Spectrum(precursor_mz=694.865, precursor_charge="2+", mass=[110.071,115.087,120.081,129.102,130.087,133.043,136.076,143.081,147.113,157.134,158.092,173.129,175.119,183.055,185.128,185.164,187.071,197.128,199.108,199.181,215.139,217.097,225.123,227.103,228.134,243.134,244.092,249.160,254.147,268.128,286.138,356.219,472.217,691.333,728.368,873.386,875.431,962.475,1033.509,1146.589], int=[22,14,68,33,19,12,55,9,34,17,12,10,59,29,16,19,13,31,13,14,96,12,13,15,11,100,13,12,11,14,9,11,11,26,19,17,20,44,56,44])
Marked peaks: 175.12 [y1], 728.37 [y5], 875.43 [y6], 962.48 [y7], 1033.51 [y8], 1146.59 [y9], 243.13 [b2], 356.22 [b3], 158.09 [y1-NH3], 225.12 [b2-H2O], 215.14 [a2], 157.13 [internal-IA-CO], 185.13 [internal-IA], 120.08 [imm F], 136.08 [imm Y]
Best candidate: IEIASFYW[+3.9949]SLR [good]
PTMs: oxidation to kynurenine on W8; Elemental formula: C66H97N15O18; Calculated mass: 1387.7136 Da; Intensity explained: 60%; Bond coverage: 6 of 10; Neutral mass: 1387.715 Da

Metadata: Species in the dataset: Spodoptera frugiperda and Trichoplusia ni. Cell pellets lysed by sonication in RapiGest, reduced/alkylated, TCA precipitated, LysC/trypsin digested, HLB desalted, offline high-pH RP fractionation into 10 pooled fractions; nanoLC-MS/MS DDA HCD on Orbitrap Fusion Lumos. Recorded for this sample: strain: Sf21; material: cells; extract: tryptic peptides, high pH reversed-phase prefractionated; method: MaxQuant Andromeda peak list, HCD FTMS. Protein digestion was performed with trypsin. Note that fragments of known charge are reported as if singly charged.